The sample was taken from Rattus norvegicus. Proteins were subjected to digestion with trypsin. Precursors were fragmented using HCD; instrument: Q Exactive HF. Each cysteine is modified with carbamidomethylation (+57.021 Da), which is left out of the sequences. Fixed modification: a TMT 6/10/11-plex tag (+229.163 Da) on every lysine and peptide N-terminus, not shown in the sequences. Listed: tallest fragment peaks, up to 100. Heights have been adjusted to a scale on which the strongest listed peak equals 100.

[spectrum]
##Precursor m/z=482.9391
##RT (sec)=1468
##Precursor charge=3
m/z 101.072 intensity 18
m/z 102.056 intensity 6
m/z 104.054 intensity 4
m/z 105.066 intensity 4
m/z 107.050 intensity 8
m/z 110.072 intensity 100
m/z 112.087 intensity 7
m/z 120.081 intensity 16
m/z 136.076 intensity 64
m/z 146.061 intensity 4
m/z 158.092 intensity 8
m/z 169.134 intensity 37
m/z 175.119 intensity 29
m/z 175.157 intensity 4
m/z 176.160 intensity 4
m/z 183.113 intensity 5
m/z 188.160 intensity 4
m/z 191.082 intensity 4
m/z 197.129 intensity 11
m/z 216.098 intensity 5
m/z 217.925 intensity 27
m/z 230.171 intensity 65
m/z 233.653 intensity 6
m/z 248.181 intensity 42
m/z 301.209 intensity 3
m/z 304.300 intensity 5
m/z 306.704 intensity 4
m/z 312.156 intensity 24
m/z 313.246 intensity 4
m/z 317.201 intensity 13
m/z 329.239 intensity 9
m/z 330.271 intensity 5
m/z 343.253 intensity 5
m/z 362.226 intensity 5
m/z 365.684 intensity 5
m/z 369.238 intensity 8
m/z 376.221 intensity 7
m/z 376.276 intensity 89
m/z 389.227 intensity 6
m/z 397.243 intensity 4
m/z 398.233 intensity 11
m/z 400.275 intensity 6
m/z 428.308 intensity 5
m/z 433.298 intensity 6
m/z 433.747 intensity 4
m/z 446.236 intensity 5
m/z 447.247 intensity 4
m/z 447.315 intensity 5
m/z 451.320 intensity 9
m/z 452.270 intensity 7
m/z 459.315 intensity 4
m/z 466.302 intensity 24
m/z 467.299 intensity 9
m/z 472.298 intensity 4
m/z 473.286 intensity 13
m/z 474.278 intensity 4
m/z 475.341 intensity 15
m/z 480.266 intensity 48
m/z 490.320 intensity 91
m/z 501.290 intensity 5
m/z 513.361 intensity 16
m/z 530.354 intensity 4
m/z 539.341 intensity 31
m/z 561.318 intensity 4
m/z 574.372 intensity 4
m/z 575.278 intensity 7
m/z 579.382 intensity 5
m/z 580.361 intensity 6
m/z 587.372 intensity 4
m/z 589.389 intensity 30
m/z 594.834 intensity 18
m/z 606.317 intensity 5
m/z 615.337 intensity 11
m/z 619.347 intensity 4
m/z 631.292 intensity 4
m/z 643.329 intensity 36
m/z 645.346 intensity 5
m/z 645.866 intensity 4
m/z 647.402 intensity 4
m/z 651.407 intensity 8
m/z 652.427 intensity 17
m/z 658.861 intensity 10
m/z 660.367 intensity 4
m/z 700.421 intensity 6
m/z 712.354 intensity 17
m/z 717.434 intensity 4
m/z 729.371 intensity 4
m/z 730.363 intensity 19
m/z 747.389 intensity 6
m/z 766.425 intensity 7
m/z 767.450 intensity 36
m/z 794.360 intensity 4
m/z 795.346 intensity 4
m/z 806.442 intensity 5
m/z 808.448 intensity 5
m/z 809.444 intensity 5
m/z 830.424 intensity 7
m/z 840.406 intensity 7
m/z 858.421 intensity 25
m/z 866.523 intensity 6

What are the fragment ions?
y2 = 490.320, y1 = 376.276, tag ion = 230.171, immonium Y = 136.076, b2 = 480.266, b3 = 643.329, y3 = 589.389, b5 = 858.421, b4 = 730.363, immonium Q = 101.072, b4-H2O = 712.354, b1 = 317.201, a3 = 615.337, a2 = 452.270, a5 = 830.424, b5-H2O = 840.406, y4-NH3 = 700.421

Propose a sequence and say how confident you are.
#1 SYYSQVNK: 99%